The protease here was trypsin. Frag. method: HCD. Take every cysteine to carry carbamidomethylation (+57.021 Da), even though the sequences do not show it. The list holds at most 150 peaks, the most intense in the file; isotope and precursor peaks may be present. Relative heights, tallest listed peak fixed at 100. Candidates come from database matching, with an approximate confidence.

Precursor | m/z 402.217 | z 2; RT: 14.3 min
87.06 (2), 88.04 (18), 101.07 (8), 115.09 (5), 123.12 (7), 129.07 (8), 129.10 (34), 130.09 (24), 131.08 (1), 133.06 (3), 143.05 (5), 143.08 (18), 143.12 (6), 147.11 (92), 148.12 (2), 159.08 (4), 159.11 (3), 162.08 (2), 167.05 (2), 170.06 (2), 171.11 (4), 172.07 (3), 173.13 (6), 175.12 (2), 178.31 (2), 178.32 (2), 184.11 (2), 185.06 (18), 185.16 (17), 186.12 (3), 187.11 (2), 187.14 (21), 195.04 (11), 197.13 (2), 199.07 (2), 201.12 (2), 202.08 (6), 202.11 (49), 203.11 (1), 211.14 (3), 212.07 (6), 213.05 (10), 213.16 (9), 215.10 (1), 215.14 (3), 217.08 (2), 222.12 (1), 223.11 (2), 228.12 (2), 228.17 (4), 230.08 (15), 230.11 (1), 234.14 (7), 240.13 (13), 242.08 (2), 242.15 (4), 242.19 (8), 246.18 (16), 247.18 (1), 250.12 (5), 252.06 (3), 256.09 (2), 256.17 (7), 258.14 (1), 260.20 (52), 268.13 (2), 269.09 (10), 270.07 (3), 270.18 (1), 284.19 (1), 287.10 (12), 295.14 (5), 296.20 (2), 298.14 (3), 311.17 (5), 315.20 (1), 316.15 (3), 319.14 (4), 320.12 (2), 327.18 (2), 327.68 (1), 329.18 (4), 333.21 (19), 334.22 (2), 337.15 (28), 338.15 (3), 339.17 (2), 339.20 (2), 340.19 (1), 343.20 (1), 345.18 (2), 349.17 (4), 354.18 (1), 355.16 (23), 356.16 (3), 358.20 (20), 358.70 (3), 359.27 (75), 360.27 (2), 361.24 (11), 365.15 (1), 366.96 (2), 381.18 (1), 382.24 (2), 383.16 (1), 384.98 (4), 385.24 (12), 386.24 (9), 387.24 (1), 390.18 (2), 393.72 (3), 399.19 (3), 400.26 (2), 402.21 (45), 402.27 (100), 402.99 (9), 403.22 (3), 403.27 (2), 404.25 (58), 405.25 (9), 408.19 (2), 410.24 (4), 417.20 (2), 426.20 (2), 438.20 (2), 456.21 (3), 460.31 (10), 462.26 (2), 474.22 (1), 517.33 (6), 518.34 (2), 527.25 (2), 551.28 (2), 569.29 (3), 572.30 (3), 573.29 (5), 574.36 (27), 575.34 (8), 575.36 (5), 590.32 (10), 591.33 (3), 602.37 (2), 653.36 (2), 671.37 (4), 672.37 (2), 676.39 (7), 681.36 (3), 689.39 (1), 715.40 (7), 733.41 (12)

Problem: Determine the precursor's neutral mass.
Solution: With 1.00728 as the proton mass, (m/z − 1.00728) × 2 = 802.419 Da.

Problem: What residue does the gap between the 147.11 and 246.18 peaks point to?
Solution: It works out to 99.07, which fits valine (V) (residue mass 99.07).

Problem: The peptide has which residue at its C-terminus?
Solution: That is lysine (K).

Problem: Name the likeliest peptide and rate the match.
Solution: DNGIASVK (almost certain)

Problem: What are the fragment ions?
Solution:
  87.06 imm N
  88.04 a1
  129.10 y1-H2O
  130.09 y1-NH3
  147.11 y1
  148.12 y1 13C
  202.08 a2
  212.07 b2-H2O
  213.05 b2-NH3
  228.17 y2-H2O
  230.08 b2
  240.13 internal ASV-H2O
  242.15 internal GIA
  246.18 y2
  247.18 y2 13C
  258.14 internal ASV
  269.09 b3-H2O
  270.07 b3-NH3
  287.10 b3
  315.20 y3-H2O
  329.18 internal GIAS
  333.21 y3
  334.22 y3 13C
  383.16 b4-NH3
  386.24 y4-H2O
  387.24 y4-H2O 13C
  404.25 y4
  405.25 y4 13C
  517.33 y5
  518.34 y5 13C
  574.36 y6
  575.36 y6 13C
  671.37 y7-NH3
  672.37 y7-NH3 13C